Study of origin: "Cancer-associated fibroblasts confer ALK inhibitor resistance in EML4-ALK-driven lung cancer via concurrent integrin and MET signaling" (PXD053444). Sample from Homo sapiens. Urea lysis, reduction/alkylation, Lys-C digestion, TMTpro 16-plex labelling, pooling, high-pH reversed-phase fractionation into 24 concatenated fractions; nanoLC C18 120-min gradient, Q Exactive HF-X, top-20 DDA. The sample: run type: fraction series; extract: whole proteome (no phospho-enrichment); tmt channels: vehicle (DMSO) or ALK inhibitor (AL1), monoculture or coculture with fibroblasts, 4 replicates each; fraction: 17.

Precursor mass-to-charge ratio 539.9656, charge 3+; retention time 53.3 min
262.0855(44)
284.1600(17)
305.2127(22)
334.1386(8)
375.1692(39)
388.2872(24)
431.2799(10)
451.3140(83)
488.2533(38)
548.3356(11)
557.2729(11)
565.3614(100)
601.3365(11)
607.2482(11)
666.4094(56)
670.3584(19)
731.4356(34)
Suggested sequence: TC(+57.02)LLISYTTNK(+304.21)
Posterior probability: 0.99
Elemental formula: C65[13C]7H121N15[15N]2O22S; Theoretical neutral mass: 1616.8768 Da; Error: -1.2 ppm; Bonds covered: 6 of 10; Source protein: Cell division control protein 42 homolog (CDC42, P60953)
Interpreted peaks:
m/z 565.36: y2+
m/z 666.41: y3+
m/z 262.09: b2+
m/z 375.17: b3+
m/z 488.25: b4+
m/z 601.34: b5+
m/z 548.34: y2-NH3+
m/z 670.36: b6-H2O+
m/z 305.21: tag ion